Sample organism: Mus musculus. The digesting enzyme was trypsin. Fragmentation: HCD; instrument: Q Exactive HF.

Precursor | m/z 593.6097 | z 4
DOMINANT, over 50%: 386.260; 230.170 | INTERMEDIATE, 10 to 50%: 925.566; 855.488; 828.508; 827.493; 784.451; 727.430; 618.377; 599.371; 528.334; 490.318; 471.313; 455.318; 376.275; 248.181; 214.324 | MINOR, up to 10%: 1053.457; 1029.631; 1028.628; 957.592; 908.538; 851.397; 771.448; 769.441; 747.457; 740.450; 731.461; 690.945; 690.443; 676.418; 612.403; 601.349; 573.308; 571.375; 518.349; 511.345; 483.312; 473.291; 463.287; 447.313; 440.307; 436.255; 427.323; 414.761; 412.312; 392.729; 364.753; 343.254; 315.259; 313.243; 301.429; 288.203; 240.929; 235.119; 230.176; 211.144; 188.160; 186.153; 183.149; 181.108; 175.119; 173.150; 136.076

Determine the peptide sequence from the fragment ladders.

Precursor (4+) at m/z 593.6097: neutral mass 2370.410 Da.

From a start of water plus a proton (19.018), the y ions read from the C-terminal end:
y1 376.275: +357.257 = K(+229.16)
y2 490.318: +114.043 = N
y3 618.377: +128.059 = Q
y4 731.461: +113.084 = L/I
y5 828.508: +97.047 = P
y6 925.566: +97.058 = P
Subtracting the last y ion from MH+: 1445.85 = an unread stretch

b series, N-terminal residue first, counted from a proton (1.007):
b1 343.254: +342.247 = L/I with the terminal +229.16
b2 471.313: +128.059 = Q
b3 528.334: +57.021 = G
b4 599.371: +71.037 = A
b5 727.430: +128.059 = Q
b6 784.451: +57.021 = G
b7 855.488: +71.037 = A

b 855.488 plus y 925.566 differs from the neutral mass plus two protons by 591.37 = an unread stretch

These steps get as far as (+229.16)-LQGAQGA[gap 591.37]PPLQNK(+229.16), leaving the gaps open. L stands for leucine or isoleucine, which have the same mass.

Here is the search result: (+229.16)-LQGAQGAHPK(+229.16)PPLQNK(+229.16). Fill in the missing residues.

591.37 = HPK(+229.16) (calculated 591.370)
Calculated mass 2370.410 Da; observed 2370.410 Da.

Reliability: confident, 99%
Explained peaks: 230.170 whole tag, 925.566 y6, 784.451 b6, 855.488 b7, 528.334 b3, 599.371 b4, 490.318 y2, 376.275 y1, 727.430 b5, 827.493 a7, 618.377 y3, 471.313 b2, 828.508 y5, 463.287 y6 2+, 343.254 b1, 690.945 y8 2+ 13C, 571.375 a4, 731.461 y4, 690.443 y8 2+, 436.255 int PPLQ, 601.349 y3-NH3, 315.259 a1, 473.291 y2-NH3, 414.761 y5 2+, 908.538 y6-NH3